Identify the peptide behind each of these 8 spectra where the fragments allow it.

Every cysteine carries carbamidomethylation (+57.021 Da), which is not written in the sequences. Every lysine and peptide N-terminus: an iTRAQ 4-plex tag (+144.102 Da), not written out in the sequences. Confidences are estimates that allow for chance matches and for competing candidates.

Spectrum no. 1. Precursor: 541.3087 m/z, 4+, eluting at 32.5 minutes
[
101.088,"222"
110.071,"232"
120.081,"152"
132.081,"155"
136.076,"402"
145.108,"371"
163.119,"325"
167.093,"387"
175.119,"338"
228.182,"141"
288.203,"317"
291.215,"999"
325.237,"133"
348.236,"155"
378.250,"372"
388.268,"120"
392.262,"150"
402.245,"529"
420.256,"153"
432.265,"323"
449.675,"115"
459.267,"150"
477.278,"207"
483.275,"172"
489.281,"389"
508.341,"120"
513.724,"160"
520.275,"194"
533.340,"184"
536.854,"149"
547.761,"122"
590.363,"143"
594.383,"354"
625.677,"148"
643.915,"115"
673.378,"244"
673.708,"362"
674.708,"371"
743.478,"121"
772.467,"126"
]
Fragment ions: no ion series assigned
Possible peptides: none found

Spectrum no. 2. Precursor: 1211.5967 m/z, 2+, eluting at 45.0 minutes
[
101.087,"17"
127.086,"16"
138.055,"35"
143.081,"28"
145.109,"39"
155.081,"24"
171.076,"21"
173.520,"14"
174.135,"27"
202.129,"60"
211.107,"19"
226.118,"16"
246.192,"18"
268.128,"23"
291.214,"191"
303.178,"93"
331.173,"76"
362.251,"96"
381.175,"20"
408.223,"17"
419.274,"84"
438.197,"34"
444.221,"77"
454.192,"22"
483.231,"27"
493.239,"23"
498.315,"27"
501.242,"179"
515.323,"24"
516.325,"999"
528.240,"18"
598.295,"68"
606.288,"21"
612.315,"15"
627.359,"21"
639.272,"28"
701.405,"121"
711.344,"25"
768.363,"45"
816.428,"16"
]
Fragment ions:
y1 291.214
y2 362.251
y3 419.274
y4 516.325
y6 701.405
y7 816.428
b1 202.129
b2 331.173
b3 444.221
b4 501.242
b5 598.295
b6 711.344
b7 768.363
y4-H2O 498.315
y5-NH3 627.359
b4-H2O 483.231
a1 174.135
a2 303.178
internal GP-CO 127.086
internal P(ox)G-CO 143.081
internal GP 155.081
internal P(ox)G 171.076
internal PP(ox) 211.107
internal QP 226.118
internal P(ox)GP 268.128
internal P(ox)GPP(ox) 381.175
internal P(ox)GPP(ox)G 438.197
internal PP(ox)GAD 454.192
internal PP(ox)GPAG 493.239
intact tag 145.109
Possible peptides:
1. GEP(ox)GPP(ox)GPAGFAGPP(ox)GADGQPGAK, 65%

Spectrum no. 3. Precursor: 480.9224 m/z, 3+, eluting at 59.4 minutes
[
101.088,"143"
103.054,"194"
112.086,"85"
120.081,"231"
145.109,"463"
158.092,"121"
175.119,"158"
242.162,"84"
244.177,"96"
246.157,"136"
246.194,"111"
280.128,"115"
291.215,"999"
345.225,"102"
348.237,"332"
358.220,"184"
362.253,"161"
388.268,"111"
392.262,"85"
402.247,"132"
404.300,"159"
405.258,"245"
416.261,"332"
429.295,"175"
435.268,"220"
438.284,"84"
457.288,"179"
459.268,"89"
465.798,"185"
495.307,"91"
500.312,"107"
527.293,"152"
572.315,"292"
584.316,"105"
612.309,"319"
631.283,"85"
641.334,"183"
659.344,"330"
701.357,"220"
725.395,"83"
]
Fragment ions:
y1 175.119
y3 345.225
y4 416.261
y5 527.293
y6 584.316
y7 641.334
b1 244.177
b2 358.220
b3 457.288
b4 572.315
b5 701.357
y1-NH3 158.092
a3 429.295
Imm-R-NH3 112.086
intact tag 145.109
Possible peptides:
1. VNVDEVGGE(-h2o)ALGR, 90%
Elemental formula: C58[13C]3H101N18[15N]O21
Protein's organism: Homo sapiens

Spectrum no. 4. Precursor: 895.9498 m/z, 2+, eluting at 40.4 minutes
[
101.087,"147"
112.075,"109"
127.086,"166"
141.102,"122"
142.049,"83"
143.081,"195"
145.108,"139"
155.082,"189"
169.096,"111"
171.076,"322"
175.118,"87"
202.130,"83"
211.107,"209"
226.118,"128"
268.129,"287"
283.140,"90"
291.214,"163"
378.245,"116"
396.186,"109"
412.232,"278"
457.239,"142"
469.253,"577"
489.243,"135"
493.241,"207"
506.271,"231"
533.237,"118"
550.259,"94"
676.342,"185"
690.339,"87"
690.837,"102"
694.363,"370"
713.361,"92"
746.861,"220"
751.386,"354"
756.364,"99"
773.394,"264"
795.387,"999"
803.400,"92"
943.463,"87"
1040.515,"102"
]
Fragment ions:
y1 175.118
y4 506.271
y6 676.342
y7 773.394
y9 943.463
y10 1040.515
y14++ 690.339
y15++ 746.861
y16++ 795.387
b1 202.130
b3 412.232
b4 469.253
b6 694.363
b7 751.386
y4-NH3 489.243
y7-NH3 756.364
internal GP-CO 127.086
internal P(ox)G-CO 143.081
internal GP 155.082
internal P(ox)G 171.076
internal PP(ox) 211.107
internal PQ 226.118
internal PP(ox)G 268.129
internal GPQ 283.140
internal P(ox)GPQ 396.186
internal PP(ox)GPQ 493.241
internal PP(ox)GPQG 550.259
intact tag 145.108
y14++ isotope 690.837
Possible peptides:
1. GPP(ox)GPQGPP(ox)GPP(ox)GPSFR, 70%

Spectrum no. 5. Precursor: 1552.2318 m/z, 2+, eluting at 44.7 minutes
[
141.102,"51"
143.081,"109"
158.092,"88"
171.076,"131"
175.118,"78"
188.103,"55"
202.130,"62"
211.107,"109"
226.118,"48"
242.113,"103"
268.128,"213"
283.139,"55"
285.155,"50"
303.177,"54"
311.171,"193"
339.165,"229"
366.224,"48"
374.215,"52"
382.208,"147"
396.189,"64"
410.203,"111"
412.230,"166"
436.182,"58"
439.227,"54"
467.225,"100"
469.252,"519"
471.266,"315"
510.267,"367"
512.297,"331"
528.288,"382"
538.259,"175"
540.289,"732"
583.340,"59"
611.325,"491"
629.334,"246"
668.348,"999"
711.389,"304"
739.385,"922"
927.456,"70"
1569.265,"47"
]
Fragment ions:
y1 175.118
y3 303.177
y4 374.215
y5 471.266
y6 528.288
y7 629.334
y10 927.456
b1 202.130
b3 412.230
b4 469.252
b5 540.289
b6 611.325
b7 668.348
b8 739.385
y1-NH3 158.092
a5 512.297
a8 711.389
internal AA 143.081
internal P(ox)G 171.076
internal PP(ox) 211.107
internal PQ 226.118
internal P(ox)GA 242.113
internal PP(ox)G 268.128
internal GPQ 283.139
internal PP(ox)GA 339.165
internal P(ox)GPQ 396.189
internal PP(ox)GAA 410.203
internal PP(ox)GAAG 467.225
Possible peptides:
1. GPP(ox)GAAGAP(ox)GPQGFQGPAGEP(ox)GEP(ox)GQTGPAGAR, 30%

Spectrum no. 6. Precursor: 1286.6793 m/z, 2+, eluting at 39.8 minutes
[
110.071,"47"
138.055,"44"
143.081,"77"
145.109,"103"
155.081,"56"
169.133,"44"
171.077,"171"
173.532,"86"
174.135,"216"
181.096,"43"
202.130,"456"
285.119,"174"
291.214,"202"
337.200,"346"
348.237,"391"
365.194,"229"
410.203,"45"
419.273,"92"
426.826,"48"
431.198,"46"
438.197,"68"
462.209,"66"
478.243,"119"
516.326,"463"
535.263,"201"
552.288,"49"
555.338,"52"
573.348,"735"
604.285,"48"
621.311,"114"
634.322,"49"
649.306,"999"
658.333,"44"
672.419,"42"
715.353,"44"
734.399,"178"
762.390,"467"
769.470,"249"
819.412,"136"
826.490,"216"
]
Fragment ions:
y1 291.214
y2 348.237
y3 419.273
y4 516.326
y5 573.348
y6 672.419
y7 769.470
y8 826.490
b1 202.130
b2 365.194
b3 478.243
b4 535.263
b5 649.306
b6 762.390
b7 819.412
a1 174.135
a2 337.200
a5 621.311
a6 734.399
internal AA 143.081
internal GP 155.081
internal P(ox)G 171.077
internal P(ox)GN 285.119
internal P(ox)GPHG 462.209
Imm-H 110.071
intact tag 145.109
Possible peptides:
1. GYP(ox)GNIGPVGAAGAP(ox)GPHGPVGPAGK, 65%

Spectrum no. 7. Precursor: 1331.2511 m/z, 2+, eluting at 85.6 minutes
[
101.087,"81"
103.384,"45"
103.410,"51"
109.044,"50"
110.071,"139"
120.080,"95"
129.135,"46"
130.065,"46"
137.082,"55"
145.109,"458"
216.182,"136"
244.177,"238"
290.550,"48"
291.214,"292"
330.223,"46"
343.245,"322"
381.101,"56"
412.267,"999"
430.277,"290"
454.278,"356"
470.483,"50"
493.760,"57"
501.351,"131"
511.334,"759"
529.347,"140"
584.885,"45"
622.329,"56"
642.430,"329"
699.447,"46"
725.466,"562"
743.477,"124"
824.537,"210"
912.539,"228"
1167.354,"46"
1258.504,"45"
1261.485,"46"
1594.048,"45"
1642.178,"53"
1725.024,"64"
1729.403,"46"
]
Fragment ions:
y1 291.214
y2 454.278
y5 912.539
b1 244.177
b2 343.245
b3 430.277
b4 529.347
b5 642.430
b6 743.477
b3-H2O 412.267
b4-H2O 511.334
b6-H2O 725.466
b7-H2O 824.537
a1 216.182
a4 501.351
internal GK 330.223
internal GKEY 622.329
Imm-H 110.071
intact tag 145.109
Possible peptides:
1. VVSVLTVLHQDWLN(deam)GKEYK, 85%
Elemental formula: C115[13C]9H197N28[15N]3O33

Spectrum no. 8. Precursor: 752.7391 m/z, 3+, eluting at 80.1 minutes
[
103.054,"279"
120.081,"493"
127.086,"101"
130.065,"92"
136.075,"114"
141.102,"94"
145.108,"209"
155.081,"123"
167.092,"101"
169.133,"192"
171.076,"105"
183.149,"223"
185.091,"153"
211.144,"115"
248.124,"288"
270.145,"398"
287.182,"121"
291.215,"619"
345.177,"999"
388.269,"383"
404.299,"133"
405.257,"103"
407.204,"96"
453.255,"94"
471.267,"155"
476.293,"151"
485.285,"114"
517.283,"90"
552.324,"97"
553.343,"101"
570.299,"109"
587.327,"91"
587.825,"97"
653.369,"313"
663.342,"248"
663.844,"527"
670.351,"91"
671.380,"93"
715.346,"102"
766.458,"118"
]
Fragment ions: no ion series assigned
Possible peptides: none found

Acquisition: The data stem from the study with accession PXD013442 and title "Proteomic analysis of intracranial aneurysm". Organism(s): Homo sapiens. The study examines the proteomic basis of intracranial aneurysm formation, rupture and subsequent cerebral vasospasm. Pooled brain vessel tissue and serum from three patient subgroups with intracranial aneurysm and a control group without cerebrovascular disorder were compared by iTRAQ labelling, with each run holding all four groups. The protein sample was treated with trypsin for digestion. The spectra come from LTQ Orbitrap, and fragmentation was by HCD.